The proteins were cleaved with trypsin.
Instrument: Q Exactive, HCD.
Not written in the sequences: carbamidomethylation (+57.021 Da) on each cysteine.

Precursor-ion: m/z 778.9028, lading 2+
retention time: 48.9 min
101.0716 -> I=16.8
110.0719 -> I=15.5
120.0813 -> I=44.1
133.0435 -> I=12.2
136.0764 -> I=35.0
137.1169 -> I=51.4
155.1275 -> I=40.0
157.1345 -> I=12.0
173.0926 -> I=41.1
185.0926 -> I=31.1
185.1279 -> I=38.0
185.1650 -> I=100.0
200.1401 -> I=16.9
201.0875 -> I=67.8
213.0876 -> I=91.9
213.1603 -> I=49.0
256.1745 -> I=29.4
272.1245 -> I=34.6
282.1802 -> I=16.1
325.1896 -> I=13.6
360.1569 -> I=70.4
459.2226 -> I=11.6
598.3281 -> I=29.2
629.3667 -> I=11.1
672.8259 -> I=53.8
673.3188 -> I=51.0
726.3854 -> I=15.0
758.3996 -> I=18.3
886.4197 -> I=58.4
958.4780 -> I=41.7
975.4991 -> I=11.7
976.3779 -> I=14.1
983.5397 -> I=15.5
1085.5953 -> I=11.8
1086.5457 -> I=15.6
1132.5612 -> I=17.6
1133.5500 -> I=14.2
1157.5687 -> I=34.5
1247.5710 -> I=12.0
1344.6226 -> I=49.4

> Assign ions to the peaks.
[(101.07, "imm(Q)"), (120.08, "imm(F)"), (133.04, "imm(C(cam))"), (137.12, "y1-H2O"), (155.13, "y1"), (185.17, "a2"), (213.16, "b2"), (256.17, "y2"), (360.16, "internal PDF"), (459.22, "internal PDFV"), (598.33, "y6"), (672.83, "y12++"), (726.39, "y7"), (886.42, "y8"), (1132.56, "y10"), (1247.57, "y11"), (1344.62, "y12")]

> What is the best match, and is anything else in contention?
VIPDFVCQGGDITK(+8)
Probability: 99%

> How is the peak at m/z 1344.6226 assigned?
m/z 1344.6226 is labelled y12, which refers to the last 12 residues (PDFVCQGGDITK), charge 1+.